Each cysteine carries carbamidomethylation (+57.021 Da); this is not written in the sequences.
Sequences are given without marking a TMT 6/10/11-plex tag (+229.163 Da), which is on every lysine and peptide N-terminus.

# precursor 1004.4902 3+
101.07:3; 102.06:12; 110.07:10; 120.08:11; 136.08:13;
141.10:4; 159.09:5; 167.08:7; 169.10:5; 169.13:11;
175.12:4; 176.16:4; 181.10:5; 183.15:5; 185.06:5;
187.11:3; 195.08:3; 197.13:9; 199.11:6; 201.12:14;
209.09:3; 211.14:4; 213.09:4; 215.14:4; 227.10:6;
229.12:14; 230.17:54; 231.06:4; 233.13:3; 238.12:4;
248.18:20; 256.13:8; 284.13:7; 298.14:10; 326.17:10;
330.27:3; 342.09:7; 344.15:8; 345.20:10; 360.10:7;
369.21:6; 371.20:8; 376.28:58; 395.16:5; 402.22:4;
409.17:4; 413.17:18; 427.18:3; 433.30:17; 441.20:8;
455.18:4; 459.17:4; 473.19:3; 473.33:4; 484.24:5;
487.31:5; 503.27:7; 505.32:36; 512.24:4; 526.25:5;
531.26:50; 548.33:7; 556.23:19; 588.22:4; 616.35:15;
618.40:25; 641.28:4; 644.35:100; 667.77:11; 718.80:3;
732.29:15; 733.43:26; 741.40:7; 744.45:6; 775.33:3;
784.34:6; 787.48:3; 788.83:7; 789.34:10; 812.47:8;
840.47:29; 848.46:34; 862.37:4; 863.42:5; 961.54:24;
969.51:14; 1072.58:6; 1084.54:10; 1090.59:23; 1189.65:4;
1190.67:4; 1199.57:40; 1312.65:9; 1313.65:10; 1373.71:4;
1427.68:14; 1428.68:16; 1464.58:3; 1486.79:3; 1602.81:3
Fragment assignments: Imm-E at 102.06; int. PV-CO at 169.13; int. LP-CO at 183.15; int. PV at 197.13; int. VE-CO at 201.12; int. LP at 211.14; int. VE at 229.12; whole tag at 230.17; int. DD at 231.06; int. PVE at 326.17; int. EDD-H2O at 342.09; int. VED at 344.15; b1 at 345.20; int. EDD at 360.10; y1 at 376.28; b2 at 402.22; int. PVED at 441.20; int. VEDD at 459.17; int. EDDI at 473.19; y2-H2O at 487.31; a3 at 503.27; y2 at 505.32; b3 at 531.26; int. PVEDD at 556.23; a4 at 616.35; y3 at 618.40; b4 at 644.35; y4 at 733.43; b5 at 741.40; a6 at 812.47; b6 at 840.47; y5 at 848.46; y6 at 961.54; b7 at 969.51; y7-H2O at 1072.58; b8 at 1084.54; y7 at 1090.59; y8 at 1189.65; y8 iso1 at 1190.67; b9 at 1199.57; b10 at 1312.65; b10 iso1 at 1313.65; y10-H3PO4 at 1373.71; b11 at 1427.68; b11 iso1 at 1428.68; y11-H3PO4 at 1486.79
Best hit: DGELPVEDDIDLS(+79.97)DVELDDLEK (confident)
Monoisotopic mass: 3010.4201 Da
Matched intensity: 70%
Bonds covered: 19 of 21
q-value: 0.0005
From protein: Protein disulfide-isomerase A6 (Pdia6, Q922R8)
Observed mass: 3010.449 Da
Order taken from the database: L12-D14

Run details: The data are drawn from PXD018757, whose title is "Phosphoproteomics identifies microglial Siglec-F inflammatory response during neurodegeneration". Sampled organism(s): Mus musculus. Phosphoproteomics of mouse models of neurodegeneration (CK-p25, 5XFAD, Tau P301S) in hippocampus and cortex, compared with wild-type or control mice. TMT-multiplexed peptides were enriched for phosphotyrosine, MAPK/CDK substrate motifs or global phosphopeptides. Recorded for this sample: method: TMT labelled, phosphopeptide enrichment, LC-MS/MS. Proteolysis was carried out with trypsin. Dissociation method: HCD.